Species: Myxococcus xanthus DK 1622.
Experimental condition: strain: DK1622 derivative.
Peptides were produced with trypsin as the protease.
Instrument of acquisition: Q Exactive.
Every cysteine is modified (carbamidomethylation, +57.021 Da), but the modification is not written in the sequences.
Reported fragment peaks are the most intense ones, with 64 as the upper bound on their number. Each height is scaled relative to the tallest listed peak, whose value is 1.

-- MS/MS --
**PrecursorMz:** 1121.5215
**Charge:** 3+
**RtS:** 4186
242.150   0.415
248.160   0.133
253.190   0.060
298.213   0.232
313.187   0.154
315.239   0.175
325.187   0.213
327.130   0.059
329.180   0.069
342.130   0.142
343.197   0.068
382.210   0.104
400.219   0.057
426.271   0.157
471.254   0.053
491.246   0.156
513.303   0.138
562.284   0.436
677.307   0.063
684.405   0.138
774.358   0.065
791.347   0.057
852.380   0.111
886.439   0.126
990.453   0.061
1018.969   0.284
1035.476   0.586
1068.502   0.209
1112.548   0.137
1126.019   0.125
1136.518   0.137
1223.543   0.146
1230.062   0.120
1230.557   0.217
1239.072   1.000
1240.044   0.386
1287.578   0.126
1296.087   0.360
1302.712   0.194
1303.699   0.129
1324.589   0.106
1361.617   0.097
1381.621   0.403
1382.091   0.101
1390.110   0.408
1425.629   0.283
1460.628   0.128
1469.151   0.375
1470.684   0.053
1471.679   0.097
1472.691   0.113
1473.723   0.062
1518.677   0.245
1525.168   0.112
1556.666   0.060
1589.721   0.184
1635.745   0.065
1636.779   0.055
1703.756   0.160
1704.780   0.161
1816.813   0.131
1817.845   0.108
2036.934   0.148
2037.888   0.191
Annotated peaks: y2+ (248.160), y4+ (491.246), y5+ (562.284), y6+ (677.307), y7+ (791.347), y9+ (1035.476), y10+ (1136.518), y11+ (1223.543), y12+ (1324.589), y13+ (1381.621), y14+ (1518.677), y15+ (1589.721), y16+ (1703.756), y16++ (852.380), y17+ (1816.813), y18++ (990.453), y19+ (2036.934), y19++ (1018.969), y20++ (1068.502), y21++ (1126.019), y23++ (1239.072), y24++ (1296.087), y25++ (1361.617), y26++ (1390.110), y27++ (1425.629), y28++ (1469.151), b3+ (298.213), b4+ (426.271), b5+ (513.303), b9+ (886.439), b11+ (1112.548), y23-H2O++ (1230.062), y23-NH3++ (1230.557), y24-NH3++ (1287.578), y28-NH3++ (1460.628), internal-LQ (242.150), internal-ALQ (313.187), internal-LQS (329.180), internal-PED (342.130), internal-ALQS (400.219)
What it could be: {"LALQSAGMNPEDVGYINAHGTSTPFNDANETK": "high"}
Modified residues: none | Formula: C143H220N40O52S | Mass error: -2.8 ppm | Intensity explained: 75% | Backbone bonds with an ion: 25 of 31 | From protein: 3-oxoacyl-[acyl-carrier-protein] synthase 2 (fabF, Q1D343) | Position in protein: 291-322 | Measured neutral mass: 3361.543 Da | Order not shown by the fragments: L1-L3, P10-E11, P24-F25, N29-E30, T31-K32